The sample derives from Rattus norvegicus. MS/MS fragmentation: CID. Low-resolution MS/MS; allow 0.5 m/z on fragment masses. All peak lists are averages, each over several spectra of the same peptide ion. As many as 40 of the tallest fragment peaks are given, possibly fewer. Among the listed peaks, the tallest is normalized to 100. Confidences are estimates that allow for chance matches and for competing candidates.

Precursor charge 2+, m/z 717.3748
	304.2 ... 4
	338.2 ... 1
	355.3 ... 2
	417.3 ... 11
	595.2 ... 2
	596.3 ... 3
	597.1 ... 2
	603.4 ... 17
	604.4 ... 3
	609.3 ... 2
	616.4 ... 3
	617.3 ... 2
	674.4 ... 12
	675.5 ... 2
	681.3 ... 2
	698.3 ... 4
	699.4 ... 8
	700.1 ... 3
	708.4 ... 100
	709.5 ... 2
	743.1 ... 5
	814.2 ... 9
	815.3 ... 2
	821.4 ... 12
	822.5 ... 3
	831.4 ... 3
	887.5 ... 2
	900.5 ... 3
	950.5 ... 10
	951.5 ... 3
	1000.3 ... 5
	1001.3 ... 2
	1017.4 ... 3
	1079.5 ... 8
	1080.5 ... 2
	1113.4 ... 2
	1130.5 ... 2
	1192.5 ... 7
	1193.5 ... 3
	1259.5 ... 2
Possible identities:
* QLLEEFAWLER (0.99)
PTMs: none
Molecular formula: C67H100N16O19
Protein's organism: Rattus norvegicus
Order not shown by the fragments: Q1-L2, E10-R11
Identified fragments: [(304.2, "y(2)"), (338.2, "b(3)-NH3"), (417.3, "y(3)"), (596.3, "b(5)-NH3"), (603.4, "y(4)"), (604.4, "y(4) 13C"), (674.4, "y(5)"), (675.5, "y(5) 13C"), (708.4, "prec-H2O(2+)"), (821.4, "y(6)"), (822.5, "y(6) 13C"), (831.4, "b(7)"), (950.5, "y(7)"), (951.5, "y(7) 13C"), (1017.4, "b(8)"), (1079.5, "y(8)"), (1080.5, "y(8) 13C"), (1130.5, "b(9)"), (1192.5, "y(9)"), (1193.5, "y(9) 13C")]